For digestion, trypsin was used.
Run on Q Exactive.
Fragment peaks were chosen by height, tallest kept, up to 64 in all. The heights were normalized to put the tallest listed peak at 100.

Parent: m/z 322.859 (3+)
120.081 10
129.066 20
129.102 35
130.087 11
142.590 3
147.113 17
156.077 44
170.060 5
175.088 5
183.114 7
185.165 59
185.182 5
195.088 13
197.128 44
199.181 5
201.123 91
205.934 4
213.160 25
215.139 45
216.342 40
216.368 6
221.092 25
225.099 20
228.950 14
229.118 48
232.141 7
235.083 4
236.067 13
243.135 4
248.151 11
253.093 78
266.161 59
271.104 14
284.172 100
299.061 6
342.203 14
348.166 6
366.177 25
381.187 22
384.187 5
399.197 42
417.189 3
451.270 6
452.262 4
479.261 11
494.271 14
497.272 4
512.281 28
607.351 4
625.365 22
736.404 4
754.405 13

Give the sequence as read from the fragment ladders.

Neutral precursor mass: 965.555 Da, from m/z 322.859 at charge 3+.

y series from the C-terminal end, starting value H2O + H+ (19.018):
y1 147.113: +128.095 = K
y2 284.172: +137.059 = H
y3 399.197: +115.025 = D
y4 512.281: +113.084 = L/I
y5 625.365: +113.084 = L/I
y6 754.405: +129.040 = E
Mass difference, last y ion to MH+: 212.16 = tentatively L/I + V, order unknown

With a proton (1.007) as the starting point, the b ladder from the N-terminus reads:
b2 213.160: +212.153 = tentatively L/I + V, order unknown
b3 342.203: +129.043 = E

Reading, N- to C-terminus: (212.153 Da)ELLDHK (unresolved stretches are given as masses). Each L may be isoleucine.

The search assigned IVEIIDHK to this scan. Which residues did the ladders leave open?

Gap 212.153 -> IV (212.152)
Calculated mass 965.555 Da; observed 965.555 Da.

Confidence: high, 99%
Identified fragments: 147.113 y1, 284.172 y2, 142.590 y2^2+, 399.197 y3, 512.281 y4, 625.365 y5, 754.405 y6, 213.160 b2, 342.203 b3, 129.102 y1-18, 130.087 y1-17, 266.161 y2-18, 381.187 y3-18, 494.271 y4-18, 607.351 y5-18, 736.404 y6-18, 185.165 a2, 366.177 int(IDH), 479.261 int(IIDH)